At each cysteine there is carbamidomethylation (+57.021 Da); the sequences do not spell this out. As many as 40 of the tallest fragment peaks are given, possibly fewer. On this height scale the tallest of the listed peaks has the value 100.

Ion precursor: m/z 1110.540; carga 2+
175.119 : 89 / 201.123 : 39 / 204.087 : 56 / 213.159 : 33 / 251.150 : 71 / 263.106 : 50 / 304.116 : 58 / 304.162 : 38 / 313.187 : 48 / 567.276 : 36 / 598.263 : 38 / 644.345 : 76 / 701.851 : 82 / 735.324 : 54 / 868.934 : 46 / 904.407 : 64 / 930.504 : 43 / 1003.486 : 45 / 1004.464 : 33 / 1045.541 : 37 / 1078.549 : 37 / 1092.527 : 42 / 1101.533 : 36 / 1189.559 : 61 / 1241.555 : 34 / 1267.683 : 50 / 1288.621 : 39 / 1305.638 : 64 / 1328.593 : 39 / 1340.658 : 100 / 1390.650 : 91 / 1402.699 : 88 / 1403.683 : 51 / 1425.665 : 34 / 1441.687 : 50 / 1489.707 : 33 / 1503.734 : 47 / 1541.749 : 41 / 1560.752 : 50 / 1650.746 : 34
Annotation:
  598.263 y5
  735.324 y6 +H
  1390.650 y12
  1503.734 y13 +I
  1650.746 y14 +M(ox)
  1004.464 y17^2+ +EEV
  213.159 b2 +VI
  1241.555 b11-H2O
  1101.533 precursor-H2O^2+
Proposed peptide: VIEEVM(ox)IGEDQLLHFSGCK
ID confidence: highly likely
Next best: -
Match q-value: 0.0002

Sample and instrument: Sample: Pocillopora acuta. Sample details: material: whole larvae (pool of 10); time: stage 4 settler. Protein digestion was performed with trypsin. The fragmentation method was HCD, and the measurements were made on Q Exactive HF.